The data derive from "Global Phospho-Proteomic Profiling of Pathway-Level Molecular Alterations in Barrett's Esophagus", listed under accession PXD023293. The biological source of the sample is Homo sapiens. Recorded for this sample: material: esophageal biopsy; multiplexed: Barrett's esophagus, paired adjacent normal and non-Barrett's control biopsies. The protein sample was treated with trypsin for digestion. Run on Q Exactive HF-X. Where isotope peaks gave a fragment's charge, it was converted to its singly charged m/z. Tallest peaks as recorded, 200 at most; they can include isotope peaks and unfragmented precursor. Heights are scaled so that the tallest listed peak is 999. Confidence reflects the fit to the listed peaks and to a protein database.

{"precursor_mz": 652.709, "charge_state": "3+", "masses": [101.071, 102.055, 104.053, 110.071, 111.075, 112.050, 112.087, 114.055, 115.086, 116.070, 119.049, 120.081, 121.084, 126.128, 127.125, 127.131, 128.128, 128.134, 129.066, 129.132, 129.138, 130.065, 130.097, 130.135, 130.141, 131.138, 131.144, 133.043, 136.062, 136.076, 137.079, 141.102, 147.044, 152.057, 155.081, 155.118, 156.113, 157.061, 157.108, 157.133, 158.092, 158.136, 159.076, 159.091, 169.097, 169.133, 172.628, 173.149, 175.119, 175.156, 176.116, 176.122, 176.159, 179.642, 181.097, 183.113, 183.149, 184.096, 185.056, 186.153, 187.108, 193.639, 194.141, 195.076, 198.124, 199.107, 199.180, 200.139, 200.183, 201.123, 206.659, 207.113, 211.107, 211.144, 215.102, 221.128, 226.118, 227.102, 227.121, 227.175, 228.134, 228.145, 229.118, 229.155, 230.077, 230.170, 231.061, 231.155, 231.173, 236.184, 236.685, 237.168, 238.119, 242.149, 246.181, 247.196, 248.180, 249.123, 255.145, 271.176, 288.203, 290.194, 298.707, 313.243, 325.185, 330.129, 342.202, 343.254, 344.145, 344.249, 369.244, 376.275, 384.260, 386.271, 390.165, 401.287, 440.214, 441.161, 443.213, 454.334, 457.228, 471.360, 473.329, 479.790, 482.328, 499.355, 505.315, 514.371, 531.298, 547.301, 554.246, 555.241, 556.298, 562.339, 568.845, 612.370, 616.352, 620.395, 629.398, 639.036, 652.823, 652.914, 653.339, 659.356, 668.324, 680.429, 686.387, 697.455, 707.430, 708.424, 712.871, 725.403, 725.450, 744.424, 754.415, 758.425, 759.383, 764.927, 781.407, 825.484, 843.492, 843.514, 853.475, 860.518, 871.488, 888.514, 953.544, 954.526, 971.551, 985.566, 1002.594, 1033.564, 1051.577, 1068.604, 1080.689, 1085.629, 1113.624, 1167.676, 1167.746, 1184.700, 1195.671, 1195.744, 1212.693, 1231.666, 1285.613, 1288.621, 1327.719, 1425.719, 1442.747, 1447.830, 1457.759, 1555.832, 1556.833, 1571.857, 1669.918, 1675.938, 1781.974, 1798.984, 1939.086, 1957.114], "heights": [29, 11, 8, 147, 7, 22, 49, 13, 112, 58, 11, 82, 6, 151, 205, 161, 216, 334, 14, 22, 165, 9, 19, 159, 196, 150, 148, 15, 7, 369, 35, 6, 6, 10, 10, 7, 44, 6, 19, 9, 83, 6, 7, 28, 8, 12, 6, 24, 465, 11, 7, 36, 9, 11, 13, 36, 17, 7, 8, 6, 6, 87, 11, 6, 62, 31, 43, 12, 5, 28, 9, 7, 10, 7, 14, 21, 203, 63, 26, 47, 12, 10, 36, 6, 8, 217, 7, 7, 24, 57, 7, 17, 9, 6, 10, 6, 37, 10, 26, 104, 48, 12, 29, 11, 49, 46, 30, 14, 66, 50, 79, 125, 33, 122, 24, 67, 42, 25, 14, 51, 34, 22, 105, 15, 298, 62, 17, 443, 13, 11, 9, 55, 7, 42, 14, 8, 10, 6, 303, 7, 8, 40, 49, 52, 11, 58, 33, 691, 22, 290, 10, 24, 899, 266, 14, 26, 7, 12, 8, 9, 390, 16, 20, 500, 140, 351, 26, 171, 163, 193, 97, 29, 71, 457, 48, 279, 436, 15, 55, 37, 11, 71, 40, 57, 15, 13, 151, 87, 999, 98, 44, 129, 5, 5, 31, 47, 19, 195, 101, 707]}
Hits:
1. (tmt)-RLPEYPQVDDLLLR, probability 99%
Molecular formula: C86[13C]4H147N22[15N]O25; Theoretical neutral mass: 1955.1043 Da; Explained intensity: 78%; Backbone bonds with an ion: 13 of 13; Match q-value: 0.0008; Protein match: Translation initiation factor eIF2B subunit delta (EIF2B4, Q9UI10); Protein positions: 143-156; Taxon: Homo sapiens; Stretches of unproven order: none
Annotation: [(101.071, "immonium Q"), (102.055, "immonium E"), (112.087, "immonium R-17"), (126.128, "reporter"), (127.125, "reporter"), (127.131, "reporter"), (128.128, "reporter"), (128.134, "reporter"), (129.132, "reporter"), (129.138, "reporter"), (130.135, "reporter"), (130.141, "reporter"), (131.138, "reporter"), (131.144, "reporter"), (136.076, "immonium Y"), (137.079, "immonium Y 13C"), (157.108, "y1-18"), (158.092, "y1-17"), (175.119, "y1"), (176.122, "y1 13C"), (183.149, "LP-28 internal"), (187.108, "VD-28 internal"), (193.639, "b1^2"), (194.141, "b1^2 13C"), (198.124, "PQ-28 internal"), (199.107, "PE-28 internal"), (199.180, "LL-28 internal"), (200.139, "QV-28 internal"), (200.183, "LL-28 internal 13C"), (201.123, "DL-28 internal"), (211.144, "LP internal"), (215.102, "VD internal"), (226.118, "PQ internal"), (227.102, "PE internal"), (227.121, "PQ internal 13C"), (227.175, "LL internal"), (228.134, "QV internal"), (229.118, "DL internal"), (230.170, "cleaved tag"), (231.061, "DD internal"), (231.173, "cleaved tag 13C"), (271.176, "y2-17"), (288.203, "y2"), (290.194, "b3-17^2"), (298.707, "b3^2"), (325.185, "PQV internal"), (330.129, "VDD internal"), (342.202, "DLL internal"), (344.145, "DDL internal"), (384.260, "y3-17"), (386.271, "b1"), (390.165, "PEY internal"), (401.287, "y3"), (440.214, "PQVD internal"), (443.213, "VDDL internal"), (457.228, "DDLL internal"), (471.360, "a2"), (482.328, "b2-17"), (499.355, "b2"), (514.371, "y4"), (555.241, "PQVDD internal"), (612.370, "y5-17"), (629.398, "y5"), (668.324, "PQVDDL internal"), (697.455, "a4"), (708.424, "b4-17"), (712.871, "b10-18^2"), (725.450, "b4"), (744.424, "y6"), (825.484, "y7-18"), (843.492, "y7"), (860.518, "a5"), (871.488, "b5-17"), (888.514, "b5"), (953.544, "y8-18"), (954.526, "y8-17"), (971.551, "y8"), (985.566, "b6"), (1051.577, "y9-17"), (1068.604, "y9"), (1085.629, "a7"), (1113.624, "b7"), (1184.700, "a8"), (1195.671, "b8-17"), (1212.693, "b8"), (1231.666, "y10"), (1327.719, "b9"), (1425.719, "b10-17"), (1442.747, "b10"), (1457.759, "y12"), (1555.832, "b11"), (1556.833, "b11 13C")]